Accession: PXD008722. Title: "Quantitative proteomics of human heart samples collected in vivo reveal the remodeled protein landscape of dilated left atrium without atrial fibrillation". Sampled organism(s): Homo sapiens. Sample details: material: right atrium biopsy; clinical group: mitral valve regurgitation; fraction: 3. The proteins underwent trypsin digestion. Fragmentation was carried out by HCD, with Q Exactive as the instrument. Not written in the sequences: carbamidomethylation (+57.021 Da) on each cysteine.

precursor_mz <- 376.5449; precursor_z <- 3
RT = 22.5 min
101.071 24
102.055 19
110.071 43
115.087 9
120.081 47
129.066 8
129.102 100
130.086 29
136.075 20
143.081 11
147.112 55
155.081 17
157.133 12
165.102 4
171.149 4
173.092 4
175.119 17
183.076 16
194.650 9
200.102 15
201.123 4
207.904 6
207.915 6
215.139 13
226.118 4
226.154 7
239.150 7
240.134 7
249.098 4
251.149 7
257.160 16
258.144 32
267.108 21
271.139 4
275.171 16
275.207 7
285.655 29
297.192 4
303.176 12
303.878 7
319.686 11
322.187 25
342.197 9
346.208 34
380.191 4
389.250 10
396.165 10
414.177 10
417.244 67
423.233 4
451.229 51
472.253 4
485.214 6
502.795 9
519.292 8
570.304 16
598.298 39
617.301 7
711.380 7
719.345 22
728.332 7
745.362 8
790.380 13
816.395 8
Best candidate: AIHEFLAAQK
Confidence in the match: 99%
Modifications: none
Chemical formula: C52H82N14O14
Error: -0.6 ppm
Bonds covered: 8 of 9
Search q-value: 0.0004
Protein: Biorientation of chromosomes in cell division protein 1 (BOD1, Q96IK1)
Protein positions: 152-161
Species: Homo sapiens
Measured neutral mass: 1126.613 Da
Annotated peaks: immonium Q at 101.071, immonium E at 102.055, immonium H at 110.071, internal AA-CO at 115.087, immonium F at 120.081, y1-H2O at 129.102, y1-NH3 at 130.086, internal AA at 143.081, y1 at 147.112, a2 at 157.133, internal AQ at 200.102, b4++ at 226.118, internal HE-H2O at 249.098, internal IH at 251.149, y2-H2O at 257.160, y2-NH3 at 258.144, internal HE at 267.108, internal AAQ at 271.139, y2 at 275.171, b3 at 322.187, y3 at 346.208, internal IHE at 380.191, internal HEF-H2O at 396.165, internal HEF at 414.177, y4 at 417.244, a4 at 423.233, b4 at 451.229, y8++ at 472.253, a5 at 570.304, b5 at 598.298, b6 at 711.380